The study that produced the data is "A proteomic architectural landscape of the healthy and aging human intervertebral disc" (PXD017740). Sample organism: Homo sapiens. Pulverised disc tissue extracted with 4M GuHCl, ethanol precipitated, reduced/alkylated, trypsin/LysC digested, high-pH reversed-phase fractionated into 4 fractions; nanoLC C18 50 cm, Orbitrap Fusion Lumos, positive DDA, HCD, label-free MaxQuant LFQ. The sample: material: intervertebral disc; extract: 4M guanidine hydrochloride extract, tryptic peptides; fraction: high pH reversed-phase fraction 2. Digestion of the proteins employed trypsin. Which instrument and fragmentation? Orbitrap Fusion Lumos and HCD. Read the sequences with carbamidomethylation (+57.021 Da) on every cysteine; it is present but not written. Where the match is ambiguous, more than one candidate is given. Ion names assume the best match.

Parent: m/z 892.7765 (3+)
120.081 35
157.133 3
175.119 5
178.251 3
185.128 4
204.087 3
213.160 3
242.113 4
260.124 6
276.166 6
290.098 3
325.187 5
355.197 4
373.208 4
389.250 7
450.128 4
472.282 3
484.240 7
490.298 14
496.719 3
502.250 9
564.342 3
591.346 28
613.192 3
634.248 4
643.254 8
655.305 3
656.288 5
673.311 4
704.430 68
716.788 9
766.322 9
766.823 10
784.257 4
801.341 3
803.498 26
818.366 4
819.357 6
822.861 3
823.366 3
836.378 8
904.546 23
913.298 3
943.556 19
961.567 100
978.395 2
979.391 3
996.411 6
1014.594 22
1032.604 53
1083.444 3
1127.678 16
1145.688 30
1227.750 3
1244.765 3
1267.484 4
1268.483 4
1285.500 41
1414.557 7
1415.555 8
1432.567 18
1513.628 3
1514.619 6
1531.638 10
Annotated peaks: 120.081 -> Imm-F; 157.133 -> int. LA-CO; 175.119 -> y1+; 185.128 -> int. LA; 213.160 -> int. VL; 242.113 -> b3-H2O+; 260.124 -> b3+; 276.166 -> y2+; 290.098 -> int. SSD; 355.197 -> b4-H2O+; 373.208 -> b4+; 389.250 -> y3+; 450.128 -> int. CSSD; 472.282 -> y4-H2O+; 484.240 -> b5-H2O+; 490.298 -> y4+; 502.250 -> b5+; 564.342 -> y11-H2O++; 591.346 -> y5+; 655.305 -> b7-H2O+; 656.288 -> b7-NH3+; 673.311 -> b7+; 704.430 -> y6+; 803.498 -> y7+; 818.366 -> b8-H2O+; 819.357 -> b8-NH3+; 836.378 -> b8+; 904.546 -> y8+; 943.556 -> y9-H2O+; 961.567 -> y9+; 978.395 -> b9-H2O+; 996.411 -> b9+; 1014.594 -> y10-H2O+; 1032.604 -> y10+; 1083.444 -> b10+; 1127.678 -> y11-H2O+; 1145.688 -> y11+; 1244.765 -> y12+; 1267.484 -> b12-H2O+; 1268.483 -> b12-NH3+; 1285.500 -> b12+; 1414.557 -> b13-H2O+; 1415.555 -> b13-H2O+ isotope; 1432.567 -> b13+; 1513.628 -> b14-H2O+; 1514.619 -> b14-NH3+; 1531.638 -> b14+
Peptide matches:
1) TGTLEGNYCSSDFVLAGTVITTITR	almost certain
Mods: only the fixed ones; Precursor error: -1.3 ppm; Matched intensity: 89%; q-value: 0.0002; Source protein: Procollagen C-endopeptidase enhancer 2 (PCOLCE2, Q9UKZ9); Observed mass: 2675.308 Da; Order not fixed by the main ion series: T1-T3, G6-N7, S11-D12